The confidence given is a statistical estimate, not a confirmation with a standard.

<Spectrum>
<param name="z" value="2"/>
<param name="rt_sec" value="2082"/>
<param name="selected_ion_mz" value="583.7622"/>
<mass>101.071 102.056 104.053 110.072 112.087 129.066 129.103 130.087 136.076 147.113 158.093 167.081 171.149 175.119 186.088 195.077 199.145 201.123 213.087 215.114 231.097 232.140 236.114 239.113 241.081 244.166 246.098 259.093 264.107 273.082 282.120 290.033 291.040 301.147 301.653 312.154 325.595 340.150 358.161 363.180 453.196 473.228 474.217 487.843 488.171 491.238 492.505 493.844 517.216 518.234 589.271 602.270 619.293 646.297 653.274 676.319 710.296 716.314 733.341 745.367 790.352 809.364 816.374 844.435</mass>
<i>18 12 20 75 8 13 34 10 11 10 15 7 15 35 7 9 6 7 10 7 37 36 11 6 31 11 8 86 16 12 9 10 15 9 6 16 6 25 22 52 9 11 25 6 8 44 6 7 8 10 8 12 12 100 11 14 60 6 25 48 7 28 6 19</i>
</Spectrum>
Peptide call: EEVVGAEM[+15.9949]MR
Confidence in the match: 50%
Next best: EEVVGAEMM[+15.9949]R, probability 45%
Neutral mass: 1165.510 Da
Identified fragments (best match): y1 = 175.119 | y3 = 453.196 | y5 = 653.274 | y6 = 710.296 | y7 = 809.364 | b2 = 259.093 | b3 = 358.161 | y1-NH3 = 158.093 | y6-CH4SO = 646.297 | y7-CH4SO = 745.367 | y8-CH4SO = 844.435 | b2-H2O = 241.081 | b3-H2O = 340.150 | a1 = 102.056 | a2 = 231.097 | M immonium = 104.053 | R-NH3 immonium = 112.087

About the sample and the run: Peptides were produced with trypsin as the protease. Fragmentation: HCD; instrument: Q Exactive HF.